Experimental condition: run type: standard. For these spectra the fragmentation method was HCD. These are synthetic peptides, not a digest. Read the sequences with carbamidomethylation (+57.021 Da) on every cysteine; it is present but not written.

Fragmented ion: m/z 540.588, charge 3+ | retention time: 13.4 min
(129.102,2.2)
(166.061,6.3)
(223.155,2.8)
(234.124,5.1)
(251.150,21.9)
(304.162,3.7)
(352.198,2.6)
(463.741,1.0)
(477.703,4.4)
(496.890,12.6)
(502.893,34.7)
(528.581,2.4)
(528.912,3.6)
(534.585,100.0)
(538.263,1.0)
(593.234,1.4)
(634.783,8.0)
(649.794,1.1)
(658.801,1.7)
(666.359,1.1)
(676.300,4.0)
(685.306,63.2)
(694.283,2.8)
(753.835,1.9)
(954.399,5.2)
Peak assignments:
y2 +ER: 304.162
y4 +CE: 593.234
y5 +T: 694.283
y7 +PY: 954.399
y7++: 477.703
y10++ +GEK: 634.783
y11++ +T: 685.306
y12++ +H: 753.835
y12+++: 502.893
b2 +IH: 251.150
b3 +T: 352.198
b5 +GE: 538.263
b6 +K: 666.359
b8++ +PY: 463.741
b11++ +TCE: 658.801
y11-H2O++: 676.300
b11-H2O++: 649.794
a2: 223.155
precursor-H2O+++: 534.585
Putative peptide: IHTGEKPYTCEER (99%)
Mods: only the fixed ones
Precursor neutral mass: 1618.742 Da
Stretches of unproven order: G4-E5, P7-Y8, C10-E11, E12-R13